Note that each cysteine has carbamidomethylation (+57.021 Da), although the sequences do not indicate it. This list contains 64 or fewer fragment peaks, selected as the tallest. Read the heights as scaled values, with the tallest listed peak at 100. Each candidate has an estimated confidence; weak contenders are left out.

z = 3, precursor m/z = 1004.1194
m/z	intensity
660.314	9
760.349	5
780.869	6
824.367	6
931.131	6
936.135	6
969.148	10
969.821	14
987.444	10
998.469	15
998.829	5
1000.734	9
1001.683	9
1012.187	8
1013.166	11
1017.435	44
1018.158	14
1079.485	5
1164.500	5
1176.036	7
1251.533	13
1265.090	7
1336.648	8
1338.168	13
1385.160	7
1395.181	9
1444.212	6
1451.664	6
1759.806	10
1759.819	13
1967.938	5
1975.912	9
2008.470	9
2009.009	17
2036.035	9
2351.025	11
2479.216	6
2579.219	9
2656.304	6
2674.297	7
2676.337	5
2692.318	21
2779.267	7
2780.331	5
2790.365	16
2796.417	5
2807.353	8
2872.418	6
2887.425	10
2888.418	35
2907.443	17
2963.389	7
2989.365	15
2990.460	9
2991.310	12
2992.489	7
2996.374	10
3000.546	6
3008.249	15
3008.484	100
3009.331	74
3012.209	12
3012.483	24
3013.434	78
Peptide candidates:
  GNM(ox)NKVPYNTYNFSISFPCGPENSEK 60%
Explained peaks: b6 = 660.314, y7 = 760.349, y9 = 1017.435, y10 = 1164.500, y20(2+) = 1176.036, y11 = 1251.533, y13 = 1451.664, b15 = 1759.806, b17-H2O = 1975.912, y20 = 2351.025

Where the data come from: The origin of the sample is Chryseobacterium nematophagum. Recorded for this sample: material: culture supernatant (secreted proteins); genotype: wild type; time: overnight culture; extract: TCA precipitation. Enzyme used for proteolysis: trypsin. The instrument was timsTOF HT.